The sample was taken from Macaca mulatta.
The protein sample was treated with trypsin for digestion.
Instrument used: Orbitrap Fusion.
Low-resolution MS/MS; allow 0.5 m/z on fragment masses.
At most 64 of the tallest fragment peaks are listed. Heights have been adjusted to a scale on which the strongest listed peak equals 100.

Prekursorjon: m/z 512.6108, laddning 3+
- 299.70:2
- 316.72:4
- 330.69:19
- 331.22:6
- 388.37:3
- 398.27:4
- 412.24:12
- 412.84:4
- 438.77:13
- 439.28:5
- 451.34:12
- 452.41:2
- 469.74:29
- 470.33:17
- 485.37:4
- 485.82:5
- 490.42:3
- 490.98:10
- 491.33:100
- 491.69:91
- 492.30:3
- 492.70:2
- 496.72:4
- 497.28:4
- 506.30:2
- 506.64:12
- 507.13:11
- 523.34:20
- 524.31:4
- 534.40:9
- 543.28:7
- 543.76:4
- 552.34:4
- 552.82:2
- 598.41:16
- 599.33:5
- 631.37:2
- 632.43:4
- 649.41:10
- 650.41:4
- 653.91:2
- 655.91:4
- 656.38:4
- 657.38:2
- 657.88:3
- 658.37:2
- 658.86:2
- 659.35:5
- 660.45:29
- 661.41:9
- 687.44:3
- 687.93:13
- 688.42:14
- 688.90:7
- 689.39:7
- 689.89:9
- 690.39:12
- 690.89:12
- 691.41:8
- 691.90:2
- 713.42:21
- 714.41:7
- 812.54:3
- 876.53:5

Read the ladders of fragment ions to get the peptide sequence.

Precursor at m/z 512.6108 and 3+, hence neutral mass 1534.811 Da.

With water plus a proton (19.018) as the starting point, the y ladder from the C-terminus reads:
y1 451.34: +432.32 = K(+304.21)
y2 598.41: +147.07 = maybe F, or M(+15.99)
y3 713.42: +115.01 = D
y4 876.53: +163.11 = Y
Last y ion to MH+: 659.29 = an open gap

b series | from N-terminus | start H+ (1.007):
b2 523.34: +522.33 = a gap that may be A + F, or A + M(+15.99), or M + S, after taking off the terminal +304.21 (this step gives no order)
b3 660.45: +137.11 = H

These singly charged ions give only part of the sequence: [522.33 Da]HYD[147.07 Da]K[+304.2071].

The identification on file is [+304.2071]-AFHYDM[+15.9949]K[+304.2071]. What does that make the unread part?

522.33 = [+304.2071]-AF (calculated 522.313)
147.07 = M[+15.9949] (calculated 147.035)
Whole peptide: calculated 1534.810 Da, measured 1534.811.

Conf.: 0.98
Ions assigned:
  330.69 b3++
  412.24 b4++
  438.77 y4++
  451.34 y1+
  452.41 y1+ isotope
  469.74 b5++
  506.64 precursor-H2O+++
  523.34 b2+
  524.31 b2+ isotope
  534.40 b6-H2O++
  543.28 b6++
  598.41 y2+
  599.33 y2+ isotope
  632.43 a3+
  660.45 b3+
  661.41 b3+ isotope
  713.42 y3+
  714.41 y3+ isotope
  876.53 y4+